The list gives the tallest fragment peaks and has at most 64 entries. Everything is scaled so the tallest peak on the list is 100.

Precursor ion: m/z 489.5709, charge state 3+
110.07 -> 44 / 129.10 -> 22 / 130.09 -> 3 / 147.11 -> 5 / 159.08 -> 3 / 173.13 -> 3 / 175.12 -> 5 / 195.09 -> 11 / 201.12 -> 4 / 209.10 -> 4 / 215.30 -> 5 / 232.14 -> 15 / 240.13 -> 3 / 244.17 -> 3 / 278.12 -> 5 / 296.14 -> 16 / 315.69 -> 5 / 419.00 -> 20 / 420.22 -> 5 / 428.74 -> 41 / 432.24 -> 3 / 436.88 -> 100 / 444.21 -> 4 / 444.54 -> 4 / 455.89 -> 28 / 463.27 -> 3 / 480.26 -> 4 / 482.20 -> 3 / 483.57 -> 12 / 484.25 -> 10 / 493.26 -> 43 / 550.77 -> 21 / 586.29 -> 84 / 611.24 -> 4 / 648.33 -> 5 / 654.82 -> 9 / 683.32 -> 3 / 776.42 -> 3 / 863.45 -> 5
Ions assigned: {"y(11)+++": 436.88, "y(10)++": 586.29, "imm. H": 110.07, "y(8)++": 493.26, "y(7)++": 428.74, "y(12)+++": 455.89, "y(9)++": 550.77, "b(3)": 296.14, "y(2)": 232.14, "p-H2O+++": 483.57, "internal GH": 195.09, "y(8)-H2O++": 484.25, "y(11)++": 654.82, "y(7)-NH3++": 420.22, "y(5)++": 315.69, "y(1)": 175.12, "b(3)-H2O": 278.12, "internal HA": 209.10, "b(6)": 611.24, "b(5)": 482.20, "b(2)": 159.08, "y(12)++": 683.32}
Sequence: TGHADEPERLEGR, probability 0.99
Molecular formula: C59H95N21O23; Calculated monoisotopic mass: 1465.6910 Da; Precursor error: -0.1 ppm; From protein: NADH:ubiquinone reductase (non-electrogenic) (ndh, Q0RQ99); Protein positions: 8-20; Precursor neutral mass: 1465.691 Da; Residues the ladder does not order: P7-E8, R9-E11

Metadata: The specimen is from Frankia alni. Sample details: strain: ACN14a. Proteolysis was carried out with trypsin. The instrument was Q Exactive HF.